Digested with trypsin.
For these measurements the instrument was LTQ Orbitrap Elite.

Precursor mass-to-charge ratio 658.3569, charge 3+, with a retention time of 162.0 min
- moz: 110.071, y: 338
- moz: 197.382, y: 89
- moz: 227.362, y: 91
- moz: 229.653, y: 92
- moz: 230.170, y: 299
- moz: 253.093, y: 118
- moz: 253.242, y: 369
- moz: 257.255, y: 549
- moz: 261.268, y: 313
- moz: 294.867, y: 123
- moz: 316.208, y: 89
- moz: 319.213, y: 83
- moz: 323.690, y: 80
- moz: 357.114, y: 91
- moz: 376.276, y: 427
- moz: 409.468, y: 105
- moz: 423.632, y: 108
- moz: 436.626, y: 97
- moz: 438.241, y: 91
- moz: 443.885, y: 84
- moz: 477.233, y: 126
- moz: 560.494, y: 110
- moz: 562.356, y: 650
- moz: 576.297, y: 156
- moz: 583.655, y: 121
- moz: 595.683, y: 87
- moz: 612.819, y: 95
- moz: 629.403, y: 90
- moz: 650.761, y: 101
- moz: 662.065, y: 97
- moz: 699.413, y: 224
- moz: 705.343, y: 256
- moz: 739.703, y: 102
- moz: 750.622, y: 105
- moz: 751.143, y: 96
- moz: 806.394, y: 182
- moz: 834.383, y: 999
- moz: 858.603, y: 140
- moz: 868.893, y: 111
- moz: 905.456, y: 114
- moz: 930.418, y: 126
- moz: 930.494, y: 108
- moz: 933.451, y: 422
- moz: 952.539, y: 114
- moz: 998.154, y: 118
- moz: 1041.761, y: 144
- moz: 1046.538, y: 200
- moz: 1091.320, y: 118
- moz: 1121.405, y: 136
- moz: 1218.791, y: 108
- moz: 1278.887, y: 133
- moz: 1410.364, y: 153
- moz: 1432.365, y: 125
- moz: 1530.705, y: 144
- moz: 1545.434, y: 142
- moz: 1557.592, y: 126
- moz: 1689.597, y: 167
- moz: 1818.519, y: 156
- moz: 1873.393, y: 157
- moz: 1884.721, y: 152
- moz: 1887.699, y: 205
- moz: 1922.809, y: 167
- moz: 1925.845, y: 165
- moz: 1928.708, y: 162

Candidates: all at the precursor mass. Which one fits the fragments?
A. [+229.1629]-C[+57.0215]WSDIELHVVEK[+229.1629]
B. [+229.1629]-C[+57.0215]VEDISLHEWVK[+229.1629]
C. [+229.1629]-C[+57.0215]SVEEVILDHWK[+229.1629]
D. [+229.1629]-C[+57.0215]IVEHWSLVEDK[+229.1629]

Candidate C. Matched b and y ions: 1 for A, 3 for B, 9 for C and 1 for D.

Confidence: near certain, 99%
What each peak is:
ion	m/z
y_1+	376.276
y_2+	562.356
y_3+	699.413
b_2+	477.233
b_3+	576.297
b_4+	705.343
b_5+	834.383
b_6+	933.451
b_7+	1046.538
a_5+	806.394
a_6+	905.456
imm(H)	110.071
cleaved tag	230.170